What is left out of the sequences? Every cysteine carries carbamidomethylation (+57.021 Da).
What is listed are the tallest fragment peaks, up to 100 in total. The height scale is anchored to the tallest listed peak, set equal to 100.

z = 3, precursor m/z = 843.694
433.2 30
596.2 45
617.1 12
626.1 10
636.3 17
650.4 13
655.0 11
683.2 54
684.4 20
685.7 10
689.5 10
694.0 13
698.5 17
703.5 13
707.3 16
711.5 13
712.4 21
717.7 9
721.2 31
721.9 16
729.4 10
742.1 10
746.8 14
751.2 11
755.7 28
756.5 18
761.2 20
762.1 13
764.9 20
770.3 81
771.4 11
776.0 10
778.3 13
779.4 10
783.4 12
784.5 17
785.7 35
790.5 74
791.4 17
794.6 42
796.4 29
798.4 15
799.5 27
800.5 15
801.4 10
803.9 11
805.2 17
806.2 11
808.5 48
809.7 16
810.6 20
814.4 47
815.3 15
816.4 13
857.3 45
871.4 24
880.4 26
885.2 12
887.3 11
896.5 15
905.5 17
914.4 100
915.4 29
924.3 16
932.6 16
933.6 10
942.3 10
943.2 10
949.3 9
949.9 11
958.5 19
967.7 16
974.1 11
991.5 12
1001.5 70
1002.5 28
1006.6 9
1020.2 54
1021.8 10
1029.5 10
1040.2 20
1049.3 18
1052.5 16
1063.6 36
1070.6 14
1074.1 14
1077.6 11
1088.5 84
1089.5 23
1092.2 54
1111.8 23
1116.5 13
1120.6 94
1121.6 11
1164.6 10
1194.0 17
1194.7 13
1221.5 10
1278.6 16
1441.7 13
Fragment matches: 433.2 y5, 596.2 y6, 655.0 y14++, 683.2 y7, 684.4 y7 M+1, 721.2 b17++, 761.2 b9, 762.1 b9 M+1, 764.9 b18++, 770.3 y8, 771.4 y8 M+1, 808.5 b19++, 857.3 y9, 880.4 b21++, 914.4 y10, 915.4 y10 M+1, 991.5 y22++, 1001.5 y11, 1002.5 y11 M+1, 1020.2 y23++, 1063.6 y24++, 1077.6 b25++, 1088.5 y12, 1089.5 y12 M+1, 1092.2 y25++, 1120.6 y26++, 1194.0 y27++, 1221.5 b15
Interpretation: AAFGGSGGRGSSS(fo)GGGYSSGSSSYGSGGR (prob. 0.55); or AAFGGSGGRGS(fo)SSGGGYSSGSSSYGSGGR (prob. 0.20); or AAFGGSGGRGSS(fo)SGGGYSSGSSSYGSGGR (prob. 0.15); or other (prob. 0.10)
Positional isomers that this scan does not fully resolve.
Observed mass: 2528.060 Da

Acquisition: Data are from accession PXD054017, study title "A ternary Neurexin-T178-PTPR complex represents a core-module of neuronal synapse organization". Species listed for the study: Mus musculus and Rattus norvegicus. Sample conditions: material: brain membrane fraction; treatment: affinity purification with anti-RTN4R; method: Orbitrap Elite, CID top10. The sample was digested using trypsin. MS2 resolution: low (0.5 m/z tolerance).